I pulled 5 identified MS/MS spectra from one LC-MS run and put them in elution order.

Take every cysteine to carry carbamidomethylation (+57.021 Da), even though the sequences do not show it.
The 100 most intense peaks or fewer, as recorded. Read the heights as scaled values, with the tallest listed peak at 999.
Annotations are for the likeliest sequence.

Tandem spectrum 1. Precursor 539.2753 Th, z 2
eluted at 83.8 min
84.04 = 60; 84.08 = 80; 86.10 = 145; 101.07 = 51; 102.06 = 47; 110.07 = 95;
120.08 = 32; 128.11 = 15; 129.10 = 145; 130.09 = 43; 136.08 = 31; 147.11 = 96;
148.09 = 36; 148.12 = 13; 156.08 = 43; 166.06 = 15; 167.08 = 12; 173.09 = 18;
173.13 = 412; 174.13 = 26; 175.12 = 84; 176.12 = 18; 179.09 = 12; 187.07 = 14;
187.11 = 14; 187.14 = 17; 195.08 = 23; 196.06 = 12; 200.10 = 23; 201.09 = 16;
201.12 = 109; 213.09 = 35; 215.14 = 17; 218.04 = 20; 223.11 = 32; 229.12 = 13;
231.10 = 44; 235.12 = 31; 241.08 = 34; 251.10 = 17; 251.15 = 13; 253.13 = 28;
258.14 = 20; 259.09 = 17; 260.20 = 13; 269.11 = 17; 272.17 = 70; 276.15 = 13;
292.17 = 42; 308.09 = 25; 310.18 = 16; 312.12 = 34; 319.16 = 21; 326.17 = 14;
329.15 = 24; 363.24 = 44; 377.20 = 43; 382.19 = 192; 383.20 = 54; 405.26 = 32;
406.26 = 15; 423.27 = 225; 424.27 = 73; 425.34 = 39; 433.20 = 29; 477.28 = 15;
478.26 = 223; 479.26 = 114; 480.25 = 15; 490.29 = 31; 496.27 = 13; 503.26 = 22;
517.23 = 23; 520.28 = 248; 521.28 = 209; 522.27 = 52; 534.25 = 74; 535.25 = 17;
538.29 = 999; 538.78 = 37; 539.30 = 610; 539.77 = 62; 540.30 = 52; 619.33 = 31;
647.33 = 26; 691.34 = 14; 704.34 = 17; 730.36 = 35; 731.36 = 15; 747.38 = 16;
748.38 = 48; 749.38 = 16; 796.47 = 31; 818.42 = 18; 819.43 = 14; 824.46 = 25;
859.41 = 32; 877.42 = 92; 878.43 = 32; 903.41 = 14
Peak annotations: 147.11 is y1; 319.16 is y3; 433.20 is y4; 534.25 is y5; 647.33 is y6; 748.38 is y7; 877.42 is y8; 201.12 is b2; 129.10 is y1-H2O; 130.09 is y1-NH3; 517.23 is y5-NH3; 859.41 is y8-H2O; 173.13 is a2; 84.04 is imm E-H2O; 84.08 is imm K-NH3; 86.10 is imm L/I; 102.06 is imm E; 148.12 is y1 iso1; 174.13 is a2 iso1; 535.25 is y5 iso1; 749.38 is y7 iso1; 878.43 is y8 iso1
Shortlist:
1. TVETITNGDK (confidence 99%)
Cleavages seen: 7 of 9
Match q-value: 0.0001
Neutral mass: 1076.536 Da
Residues the ladder does not order: T1-V2, G8-D9

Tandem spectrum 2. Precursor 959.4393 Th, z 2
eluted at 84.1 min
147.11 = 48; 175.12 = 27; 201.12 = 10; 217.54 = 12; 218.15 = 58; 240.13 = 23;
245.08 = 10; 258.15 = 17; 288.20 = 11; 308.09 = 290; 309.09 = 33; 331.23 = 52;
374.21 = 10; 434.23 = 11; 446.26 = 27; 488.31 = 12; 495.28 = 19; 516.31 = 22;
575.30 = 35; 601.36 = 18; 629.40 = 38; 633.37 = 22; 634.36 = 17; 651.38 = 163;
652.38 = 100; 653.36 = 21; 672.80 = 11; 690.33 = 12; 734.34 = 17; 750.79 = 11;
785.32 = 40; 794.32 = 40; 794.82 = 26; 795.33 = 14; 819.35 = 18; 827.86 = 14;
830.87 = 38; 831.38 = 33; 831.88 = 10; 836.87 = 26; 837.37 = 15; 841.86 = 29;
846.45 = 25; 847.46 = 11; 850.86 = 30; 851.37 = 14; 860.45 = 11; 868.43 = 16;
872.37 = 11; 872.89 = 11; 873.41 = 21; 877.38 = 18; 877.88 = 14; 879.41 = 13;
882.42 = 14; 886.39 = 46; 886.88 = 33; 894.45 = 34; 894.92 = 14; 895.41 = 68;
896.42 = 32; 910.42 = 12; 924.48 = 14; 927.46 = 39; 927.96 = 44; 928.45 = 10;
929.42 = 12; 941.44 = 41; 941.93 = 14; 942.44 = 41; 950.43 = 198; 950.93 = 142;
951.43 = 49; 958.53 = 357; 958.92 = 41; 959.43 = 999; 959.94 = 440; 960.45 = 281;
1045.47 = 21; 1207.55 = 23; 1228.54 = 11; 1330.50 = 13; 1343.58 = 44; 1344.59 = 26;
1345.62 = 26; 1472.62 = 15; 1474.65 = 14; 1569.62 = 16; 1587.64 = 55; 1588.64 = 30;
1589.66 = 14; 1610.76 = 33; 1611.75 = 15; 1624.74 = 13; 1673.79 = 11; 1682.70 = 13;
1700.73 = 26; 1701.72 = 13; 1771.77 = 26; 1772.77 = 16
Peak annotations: 147.11 is y1; 218.15 is y2; 331.23 is y3; 446.26 is y4; 575.30 is y5; 690.33 is y6; 1045.47 is y9; 1345.62 is y12; 1474.65 is y13; 830.87 is y15^2; 894.92 is y16^2; 258.15 is b2; 873.41 is b8; 1228.54 is b11; 1343.58 is b12; 1472.62 is b13; 1587.64 is b14; 794.32 is b14^2; 1700.73 is b15; 850.86 is b15^2; 1771.77 is b16; 886.39 is b16^2; 201.12 is y2-NH3; 240.13 is b2-H2O; 1569.62 is b14-H2O; 785.32 is b14-H2O^2; 1682.70 is b15-H2O; 841.86 is b15-H2O^2; 877.38 is b16-H2O^2; 950.43 is precursor-H2O^2; 959.43 is precursor^2; 245.08 is ED internal; 794.82 is b14^2 iso1; 851.37 is b15^2 iso1; 877.88 is b16-H2O^2 iso1; 886.88 is b16^2 iso1; 950.93 is precursor-H2O^2 iso1; 951.43 is precursor-H2O^2 iso2; 959.94 is precursor^2 iso1; 1344.59 is b12 iso1; 1588.64 is b14 iso1; 1701.72 is b15 iso1; 1772.77 is b16 iso1
Shortlist:
1. EKGEESGRPEEDEDLAK (confidence 99%)
Cleavages seen: 11 of 16
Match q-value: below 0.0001
Neutral mass: 1916.864 Da
Residues the ladder does not order: G3-E4, S6-R8, P9-E11

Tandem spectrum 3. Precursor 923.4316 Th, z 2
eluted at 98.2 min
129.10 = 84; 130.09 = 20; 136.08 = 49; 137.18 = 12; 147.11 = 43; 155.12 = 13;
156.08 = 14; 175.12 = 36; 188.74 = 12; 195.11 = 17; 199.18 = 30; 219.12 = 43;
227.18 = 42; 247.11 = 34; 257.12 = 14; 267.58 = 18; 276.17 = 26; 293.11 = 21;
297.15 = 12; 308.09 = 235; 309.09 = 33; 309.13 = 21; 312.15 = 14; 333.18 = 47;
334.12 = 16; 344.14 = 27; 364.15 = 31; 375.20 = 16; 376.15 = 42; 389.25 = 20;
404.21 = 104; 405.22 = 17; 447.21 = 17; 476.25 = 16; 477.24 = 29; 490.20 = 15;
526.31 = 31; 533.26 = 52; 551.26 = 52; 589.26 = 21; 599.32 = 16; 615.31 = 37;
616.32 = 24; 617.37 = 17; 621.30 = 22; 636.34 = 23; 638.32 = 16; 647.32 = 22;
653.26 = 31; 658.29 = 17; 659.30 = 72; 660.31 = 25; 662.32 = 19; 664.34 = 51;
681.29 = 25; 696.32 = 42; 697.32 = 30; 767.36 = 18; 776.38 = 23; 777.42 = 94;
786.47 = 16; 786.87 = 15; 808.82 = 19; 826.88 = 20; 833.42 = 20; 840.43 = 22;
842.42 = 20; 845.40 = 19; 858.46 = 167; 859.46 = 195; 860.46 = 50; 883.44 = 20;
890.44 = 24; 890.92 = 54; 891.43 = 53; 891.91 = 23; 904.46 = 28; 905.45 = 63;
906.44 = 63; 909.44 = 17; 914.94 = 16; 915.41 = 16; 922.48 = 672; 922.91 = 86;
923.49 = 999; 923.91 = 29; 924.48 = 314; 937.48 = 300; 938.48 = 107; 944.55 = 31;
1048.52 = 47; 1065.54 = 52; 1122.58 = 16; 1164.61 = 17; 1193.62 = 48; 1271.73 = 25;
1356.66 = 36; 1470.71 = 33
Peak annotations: 175.12 is y1; 276.17 is y2; 389.25 is y3; 526.31 is y4; 840.43 is y7; 937.48 is y8; 1065.54 is y9; 1356.66 is y11; 1470.71 is y12; 247.11 is b2; 376.15 is b3; 490.20 is b4; 653.26 is b5; 638.32 is y5-NH3; 1048.52 is y9-NH3; 312.15 is b3-CH4SO; 589.26 is b5-CH4SO; 219.12 is a2; 891.43 is precursor-CH4SO^2; 136.08 is imm Y; 938.48 is y8 iso1
Shortlist:
1. M[Oxidation]VENYQQPGQEHITR (confidence 99%)
Cleavages seen: 11 of 14
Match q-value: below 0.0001
Neutral mass: 1844.849 Da
Residues the ladder does not order: M1-V2, G9-E11

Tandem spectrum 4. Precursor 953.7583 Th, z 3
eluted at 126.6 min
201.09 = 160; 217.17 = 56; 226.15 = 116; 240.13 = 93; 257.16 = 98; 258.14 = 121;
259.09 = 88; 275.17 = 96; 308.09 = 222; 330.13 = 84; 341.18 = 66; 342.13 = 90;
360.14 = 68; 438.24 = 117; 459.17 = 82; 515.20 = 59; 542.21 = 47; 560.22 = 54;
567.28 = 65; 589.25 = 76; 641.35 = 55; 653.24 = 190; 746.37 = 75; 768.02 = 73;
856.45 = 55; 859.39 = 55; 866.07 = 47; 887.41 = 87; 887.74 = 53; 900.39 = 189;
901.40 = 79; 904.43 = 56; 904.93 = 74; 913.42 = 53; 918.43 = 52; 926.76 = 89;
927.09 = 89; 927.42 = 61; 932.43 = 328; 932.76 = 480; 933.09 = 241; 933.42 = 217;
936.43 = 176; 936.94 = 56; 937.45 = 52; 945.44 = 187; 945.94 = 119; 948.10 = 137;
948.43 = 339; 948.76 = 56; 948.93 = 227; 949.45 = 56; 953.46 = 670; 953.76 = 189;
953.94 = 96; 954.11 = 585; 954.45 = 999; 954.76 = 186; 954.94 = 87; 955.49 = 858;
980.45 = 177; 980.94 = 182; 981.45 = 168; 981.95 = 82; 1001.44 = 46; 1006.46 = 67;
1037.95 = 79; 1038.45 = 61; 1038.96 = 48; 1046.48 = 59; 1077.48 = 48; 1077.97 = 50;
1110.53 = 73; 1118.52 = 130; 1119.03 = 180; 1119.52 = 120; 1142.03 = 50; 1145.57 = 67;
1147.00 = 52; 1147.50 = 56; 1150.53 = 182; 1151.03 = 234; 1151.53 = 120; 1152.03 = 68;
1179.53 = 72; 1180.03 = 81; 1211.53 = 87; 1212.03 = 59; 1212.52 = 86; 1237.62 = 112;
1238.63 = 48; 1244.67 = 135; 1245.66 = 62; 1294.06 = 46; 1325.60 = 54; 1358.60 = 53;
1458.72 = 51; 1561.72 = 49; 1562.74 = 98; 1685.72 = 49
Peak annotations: 275.17 is y2; 438.24 is y3; 567.28 is y4; 859.39 is y6; 980.45 is y17^2; 1037.95 is y18^2; 1150.53 is y20^2; 201.09 is b2; 330.13 is b3; 459.17 is b4; 560.22 is b5; 900.39 is b8; 936.43 is b18^2; 1147.00 is b21^2; 1211.53 is b22^2; 257.16 is y2-H2O; 258.14 is y2-NH3; 887.41 is y15-H2O^2; 1118.52 is y20-CH4SO^2; 1142.03 is y20-NH3^2; 542.21 is b5-H2O; 932.43 is precursor-CH4SO^3; 948.10 is precursor-NH3^3; 953.76 is precursor^3; 240.13 is PAA internal; 341.18 is PKD internal; 342.13 is EET-H2O internal; 360.14 is EET internal; 901.40 is b8 iso1; 932.76 is precursor-CH4SO^3 iso1; 933.09 is precursor-CH4SO^3 iso2; 933.42 is precursor-CH4SO^3 iso3; 936.94 is b18^2 iso1; 937.45 is b18^2 iso2; 948.43 is precursor-NH3^3 iso1; 948.76 is precursor-NH3^3 iso2; 980.94 is y17^2 iso1; 981.45 is y17^2 iso2; 981.95 is y17^2 iso3; 1038.45 is y18^2 iso1; 1119.03 is y20-CH4SO^2 iso1; 1119.52 is y20-CH4SO^2 iso2; 1147.50 is b21^2 iso1; 1151.03 is y20^2 iso1; 1151.53 is y20^2 iso2; 1152.03 is y20^2 iso3; 1212.03 is b22^2 iso1; 1212.52 is b22^2 iso2
Shortlist:
1. AEEETPKDPAAAAGM[Oxidation]TREEYEEYQK (confidence 99%)
Cleavages seen: 11 of 24
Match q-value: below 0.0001
Neutral mass: 2858.253 Da
Residues the ladder does not order: A1-E2, P6-K7, P9-E18, Y20-E21, Q24-K25

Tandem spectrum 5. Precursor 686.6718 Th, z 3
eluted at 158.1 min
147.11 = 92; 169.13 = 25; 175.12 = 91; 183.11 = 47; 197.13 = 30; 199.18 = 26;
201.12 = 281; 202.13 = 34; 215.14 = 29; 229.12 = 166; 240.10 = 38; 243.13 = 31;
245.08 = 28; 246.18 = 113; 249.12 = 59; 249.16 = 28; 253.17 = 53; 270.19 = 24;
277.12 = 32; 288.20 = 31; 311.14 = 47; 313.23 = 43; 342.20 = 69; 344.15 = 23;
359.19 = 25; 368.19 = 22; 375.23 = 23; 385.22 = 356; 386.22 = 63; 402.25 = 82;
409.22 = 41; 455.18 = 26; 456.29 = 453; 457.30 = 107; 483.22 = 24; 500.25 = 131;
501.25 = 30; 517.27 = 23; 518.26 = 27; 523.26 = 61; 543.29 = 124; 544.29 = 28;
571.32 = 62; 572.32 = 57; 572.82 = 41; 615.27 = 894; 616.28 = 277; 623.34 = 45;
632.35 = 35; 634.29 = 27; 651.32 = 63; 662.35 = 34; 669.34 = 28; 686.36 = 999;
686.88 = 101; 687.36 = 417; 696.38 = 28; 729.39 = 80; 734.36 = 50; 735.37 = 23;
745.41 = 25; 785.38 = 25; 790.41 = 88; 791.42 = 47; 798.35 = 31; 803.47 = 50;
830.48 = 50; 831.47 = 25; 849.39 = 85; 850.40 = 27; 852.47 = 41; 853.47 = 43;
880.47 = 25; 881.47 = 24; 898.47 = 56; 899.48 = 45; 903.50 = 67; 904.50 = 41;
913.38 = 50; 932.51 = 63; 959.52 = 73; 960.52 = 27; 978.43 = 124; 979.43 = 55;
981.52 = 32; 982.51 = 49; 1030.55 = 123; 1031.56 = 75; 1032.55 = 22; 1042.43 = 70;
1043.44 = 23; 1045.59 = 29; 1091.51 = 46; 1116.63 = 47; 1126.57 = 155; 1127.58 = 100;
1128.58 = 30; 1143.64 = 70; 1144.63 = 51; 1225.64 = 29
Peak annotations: 175.12 is y1; 409.22 is y3; 523.26 is y4; 651.32 is y5; 798.35 is y6; 913.38 is y7; 1042.43 is y8; 734.36 is y12^2; 662.35 is b6; 790.41 is b7; 903.50 is b8; 849.39 is y7-CH4SO; 978.43 is y8-CH4SO; 1091.51 is y9-CH4SO; 791.42 is b7 iso1; 850.40 is y7-CH4SO iso1; 904.50 is b8 iso1; 979.43 is y8-CH4SO iso1; 1043.44 is y8 iso1
Shortlist:
1. IKADYAQLLEDM[Oxidation]QNSFR (confidence 90%)
Cleavages seen: 11 of 16
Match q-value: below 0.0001
Neutral mass: 2056.994 Da
Residues the ladder does not order: I1-Y5, S15-F16

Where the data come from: Sample organism: Danio rerio. Conditions of this sample: material: whole brain homogenate. Proteolytic enzyme: trypsin. MS instrument: Q Exactive.